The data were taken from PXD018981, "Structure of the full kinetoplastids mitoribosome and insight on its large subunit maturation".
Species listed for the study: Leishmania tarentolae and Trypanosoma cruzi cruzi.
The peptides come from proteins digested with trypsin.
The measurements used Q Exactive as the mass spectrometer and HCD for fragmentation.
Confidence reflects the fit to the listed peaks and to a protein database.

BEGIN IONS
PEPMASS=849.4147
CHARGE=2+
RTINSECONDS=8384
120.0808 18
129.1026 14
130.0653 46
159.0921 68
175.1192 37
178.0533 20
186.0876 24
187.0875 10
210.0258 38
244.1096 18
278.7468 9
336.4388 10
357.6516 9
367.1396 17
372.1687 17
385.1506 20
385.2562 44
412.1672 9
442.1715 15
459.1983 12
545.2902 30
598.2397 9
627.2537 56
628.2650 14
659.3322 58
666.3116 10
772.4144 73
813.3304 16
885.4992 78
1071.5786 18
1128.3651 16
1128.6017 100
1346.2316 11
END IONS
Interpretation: [Gln->pyro-Glu]-QSWGQGWLLNC[Carbamidomethyl]PLR [near certain]
Precursor mass error: +0.3 ppm; Share of listed intensity explained: 74%; Bonds covered: 10 of 13; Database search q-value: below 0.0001; Protein's organism: Leishmania tarentolae; Observed mass: 1696.815 Da
Labelled peaks: 1128.60 (y9), 885.50 (y7), 772.41 (y6), 159.09 (immonium W), 659.33 (y5), 627.25 (b6), 385.26 (y3), 175.12 (y1), 545.29 (y4), 186.09 (internal GQ), 385.15 (b3), 244.11 (internal WG), 1071.58 (y8), 372.17 (internal WGQ), 367.14 (b3-H2O), 813.33 (b7), 442.17 (b4), 459.20 (internal SWGQ)